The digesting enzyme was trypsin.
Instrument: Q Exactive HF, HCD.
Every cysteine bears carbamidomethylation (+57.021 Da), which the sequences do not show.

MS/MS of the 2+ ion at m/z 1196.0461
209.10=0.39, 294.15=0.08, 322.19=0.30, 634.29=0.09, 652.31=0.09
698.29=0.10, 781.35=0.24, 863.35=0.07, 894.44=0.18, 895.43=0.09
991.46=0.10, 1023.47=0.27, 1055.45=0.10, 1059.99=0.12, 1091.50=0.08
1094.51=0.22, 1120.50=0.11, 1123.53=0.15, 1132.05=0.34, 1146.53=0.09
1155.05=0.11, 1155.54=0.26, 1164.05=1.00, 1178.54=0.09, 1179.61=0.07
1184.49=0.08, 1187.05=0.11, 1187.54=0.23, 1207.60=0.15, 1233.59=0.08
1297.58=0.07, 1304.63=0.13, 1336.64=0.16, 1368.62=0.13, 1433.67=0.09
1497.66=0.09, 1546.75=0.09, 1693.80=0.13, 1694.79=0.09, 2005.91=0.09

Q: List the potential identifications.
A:
1) AHLSENELEALEKNDM(+15.99)EQM(+15.99)K | almost certain

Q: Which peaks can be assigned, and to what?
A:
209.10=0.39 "b(2)", 294.15=0.08 "y(2)", 322.19=0.30 "b(3)", 634.29=0.09 "y(5)-64", 652.31=0.09 "b(6)"
698.29=0.10 "y(5)", 781.35=0.24 "b(7)", 863.35=0.07 "y(7)-64", 894.44=0.18 "b(8)", 895.43=0.09 "?"
991.46=0.10 "y(8)-64", 1023.47=0.27 "b(9)", 1055.45=0.10 "y(8)", 1059.99=0.12 "?", 1091.50=0.08 "?"
1094.51=0.22 "b(10)", 1120.50=0.11 "y(9)-64", 1123.53=0.15 "?", 1132.05=0.34 "?", 1146.53=0.09 "?"
1155.05=0.11 "?", 1155.54=0.26 "?", 1164.05=1.00 "prec-64^2", 1178.54=0.09 "?", 1179.61=0.07 "a(11)"
1184.49=0.08 "y(9)", 1187.05=0.11 "?", 1187.54=0.23 "prec-17^2", 1207.60=0.15 "b(11)", 1233.59=0.08 "y(10)-64"
1297.58=0.07 "y(10)", 1304.63=0.13 "?", 1336.64=0.16 "b(12)", 1368.62=0.13 "y(11)", 1433.67=0.09 "y(12)-64"
1497.66=0.09 "y(12)", 1546.75=0.09 "y(13)-64", 1693.80=0.13 "b(15)", 1694.79=0.09 "?", 2005.91=0.09 "y(17)-64"

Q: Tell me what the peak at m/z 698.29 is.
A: mz=698.29; ion=y(5); description=the last 5 residues (MEQMK), charge 1+